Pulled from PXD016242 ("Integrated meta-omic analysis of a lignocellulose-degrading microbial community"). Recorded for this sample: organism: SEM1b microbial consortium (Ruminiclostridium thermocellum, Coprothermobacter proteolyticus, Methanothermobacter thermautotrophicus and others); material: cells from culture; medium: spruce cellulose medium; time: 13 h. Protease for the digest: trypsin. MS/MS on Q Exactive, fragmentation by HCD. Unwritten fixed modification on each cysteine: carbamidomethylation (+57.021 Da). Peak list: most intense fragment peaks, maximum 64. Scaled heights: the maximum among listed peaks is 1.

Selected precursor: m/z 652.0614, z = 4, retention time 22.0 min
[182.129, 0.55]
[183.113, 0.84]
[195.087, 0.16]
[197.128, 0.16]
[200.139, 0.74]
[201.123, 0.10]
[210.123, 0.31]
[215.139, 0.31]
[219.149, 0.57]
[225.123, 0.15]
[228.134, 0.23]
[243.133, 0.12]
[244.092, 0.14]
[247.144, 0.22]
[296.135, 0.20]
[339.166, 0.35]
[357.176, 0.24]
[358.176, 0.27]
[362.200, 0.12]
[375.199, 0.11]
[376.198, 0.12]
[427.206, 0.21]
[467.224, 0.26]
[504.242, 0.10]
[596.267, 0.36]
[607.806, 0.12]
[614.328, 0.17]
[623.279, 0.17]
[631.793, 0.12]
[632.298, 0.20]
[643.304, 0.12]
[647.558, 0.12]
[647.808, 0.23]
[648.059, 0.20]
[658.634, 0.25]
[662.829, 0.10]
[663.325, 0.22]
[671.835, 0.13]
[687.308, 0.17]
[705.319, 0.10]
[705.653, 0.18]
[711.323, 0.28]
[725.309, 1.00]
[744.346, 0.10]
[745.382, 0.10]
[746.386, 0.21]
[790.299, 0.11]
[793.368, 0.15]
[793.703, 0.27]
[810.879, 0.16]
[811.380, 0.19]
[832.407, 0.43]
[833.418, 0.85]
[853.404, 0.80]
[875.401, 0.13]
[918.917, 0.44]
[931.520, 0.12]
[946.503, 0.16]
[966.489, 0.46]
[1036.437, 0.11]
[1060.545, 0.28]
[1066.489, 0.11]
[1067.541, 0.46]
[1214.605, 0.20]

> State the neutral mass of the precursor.
With 1.00728 as the proton mass, (m/z − 1.00728) × 4 = 2604.216 Da.

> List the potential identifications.
QVFVTGHSEYDQFTLKEEYER
Reliability: high, 99%
Next best: none found

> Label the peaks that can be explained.
183.113 (int VT-H2O), 195.087 (int GH), 197.128 (int TL-H2O), 200.139 (a2), 201.123 (int VT), 210.123 (b2-H2O), 215.139 (int TL), 219.149 (int VF-CO), 228.134 (b2), 244.092 (int DQ), 247.144 (int VF), 296.135 (int TGH), 358.176 (b3-NH3), 375.199 (b3), 376.198 (b7-H2O^2), 427.206 (y6^2), 467.224 (y3), 596.267 (y4), 607.806 (y9^2), 614.328 (b6-H2O), 623.279 (b11-H2O^2), 647.558 (p-H2O^4), 647.808 (p-NH3^4), 648.059 (p-NH3^4 iso1), 658.634 (y15^3), 662.829 (y10-H2O^2), 663.325 (y10-NH3^2), 671.835 (y10^2), 687.308 (b12-H2O^2), 711.323 (y17^3), 725.309 (y5), 744.346 (y18^3), 793.368 (y19^3), 793.703 (y19^3 iso1), 810.879 (y12^2), 811.380 (y12^2 iso1), 853.404 (y6), 875.401 (y13^2), 918.917 (y14^2), 966.489 (y7), 1066.489 (y17^2), 1067.541 (y8), 1214.605 (y9)

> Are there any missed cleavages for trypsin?
Count: 1. Location: after K16.